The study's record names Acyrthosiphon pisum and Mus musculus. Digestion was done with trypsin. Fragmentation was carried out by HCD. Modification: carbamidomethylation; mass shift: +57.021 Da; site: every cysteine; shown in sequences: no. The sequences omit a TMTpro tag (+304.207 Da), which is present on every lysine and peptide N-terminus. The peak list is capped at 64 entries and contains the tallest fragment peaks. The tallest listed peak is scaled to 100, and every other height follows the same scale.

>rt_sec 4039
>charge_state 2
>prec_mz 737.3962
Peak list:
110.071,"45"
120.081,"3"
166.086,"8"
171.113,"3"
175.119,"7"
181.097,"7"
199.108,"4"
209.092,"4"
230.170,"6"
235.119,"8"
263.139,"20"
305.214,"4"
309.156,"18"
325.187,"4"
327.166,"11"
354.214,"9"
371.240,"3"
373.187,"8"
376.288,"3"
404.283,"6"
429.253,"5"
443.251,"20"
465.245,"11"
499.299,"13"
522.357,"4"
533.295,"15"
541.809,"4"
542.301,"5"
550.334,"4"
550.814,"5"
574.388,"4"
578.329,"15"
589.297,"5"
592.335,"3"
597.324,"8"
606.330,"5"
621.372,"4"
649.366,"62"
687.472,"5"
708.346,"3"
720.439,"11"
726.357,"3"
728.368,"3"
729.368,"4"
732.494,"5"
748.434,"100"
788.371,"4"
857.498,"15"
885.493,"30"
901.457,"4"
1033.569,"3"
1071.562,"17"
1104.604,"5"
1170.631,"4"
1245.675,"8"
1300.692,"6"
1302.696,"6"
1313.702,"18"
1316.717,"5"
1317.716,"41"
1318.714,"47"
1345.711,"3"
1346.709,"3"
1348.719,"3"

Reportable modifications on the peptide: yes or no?
No.

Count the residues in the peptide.
The peptide is 10 residues long.

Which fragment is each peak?
ion	m/z
imm. H	110.071
imm. F	120.081
y1	166.086
internal-AV	171.113
internal-PT-H2O	181.097
internal-PT	199.108
internal-HP	235.119
y2	263.139
whole tag	305.214
internal-PTQ-H2O	309.156
internal-PTQ	327.166
y3-H2O	373.187
b5^2	443.251
b1	465.245
b7-H2O^2	533.295
b7^2	542.301
a2	550.334
b2	578.329
y5	589.297
b8-H2O^2	597.324
b8^2	606.330
a3	621.372
b3	649.366
y6-H2O	708.346
a4	720.439
y6	726.357
b4	748.434
a5	857.498
b5	885.493

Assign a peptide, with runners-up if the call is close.
CIAVHPTQPF
ID confidence: 99%

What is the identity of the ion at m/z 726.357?
The peak at m/z 726.357 belongs to y6, i.e. the last 6 residues (HPTQPF), charge 1+.